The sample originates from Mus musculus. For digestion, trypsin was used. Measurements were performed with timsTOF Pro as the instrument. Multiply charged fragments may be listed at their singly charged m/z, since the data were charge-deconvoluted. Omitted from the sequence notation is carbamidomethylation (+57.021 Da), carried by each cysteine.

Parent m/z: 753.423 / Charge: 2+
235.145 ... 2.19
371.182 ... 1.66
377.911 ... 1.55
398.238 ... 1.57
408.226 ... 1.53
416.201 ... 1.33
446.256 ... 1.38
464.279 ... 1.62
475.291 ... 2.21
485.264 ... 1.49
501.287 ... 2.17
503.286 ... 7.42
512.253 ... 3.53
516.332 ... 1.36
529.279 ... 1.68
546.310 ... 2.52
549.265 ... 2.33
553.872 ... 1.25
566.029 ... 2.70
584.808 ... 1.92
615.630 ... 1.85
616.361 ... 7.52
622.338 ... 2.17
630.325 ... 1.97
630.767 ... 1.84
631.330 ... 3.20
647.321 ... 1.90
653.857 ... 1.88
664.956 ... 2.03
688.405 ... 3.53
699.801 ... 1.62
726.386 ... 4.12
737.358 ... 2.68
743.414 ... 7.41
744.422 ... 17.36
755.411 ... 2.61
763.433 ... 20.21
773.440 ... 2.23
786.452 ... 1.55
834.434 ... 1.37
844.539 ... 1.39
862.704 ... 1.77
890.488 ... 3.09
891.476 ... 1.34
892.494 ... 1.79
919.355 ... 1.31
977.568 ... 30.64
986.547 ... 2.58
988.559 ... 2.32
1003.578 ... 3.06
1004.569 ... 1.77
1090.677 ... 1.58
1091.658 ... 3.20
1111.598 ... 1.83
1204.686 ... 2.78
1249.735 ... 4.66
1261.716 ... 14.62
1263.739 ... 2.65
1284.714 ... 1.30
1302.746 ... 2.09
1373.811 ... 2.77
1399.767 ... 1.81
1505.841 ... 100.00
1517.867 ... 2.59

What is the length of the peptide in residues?
It has 13 residues.

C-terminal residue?
K (lysine).

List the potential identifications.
{"MLGNIK(hib)FIGELGK": "90%"}

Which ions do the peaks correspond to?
{"int(LGNI)": 398.238, "b_4": 416.201, "y_4": 446.256, "int(IK(hib)F)": 475.291, "y_5-H2O": 485.264, "a_5": 501.287, "y_5": 503.286, "b_5-NH3": 512.253, "b_5": 529.279, "y_6": 616.361, "b_6-NH3": 726.386, "b_6": 743.414, "p-H2O++": 744.422, "y_7": 763.433, "b_7": 890.488, "y_8": 977.568, "b_8-NH3": 986.547, "b_8": 1003.578, "y_10": 1204.686, "y_11": 1261.716, "b_11-H2O": 1284.714, "p": 1505.841}

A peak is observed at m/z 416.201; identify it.
The ion b_4 gives the peak at m/z 416.201; it corresponds to the first 4 residues (MLGN), charge 1+.

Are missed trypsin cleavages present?
None present.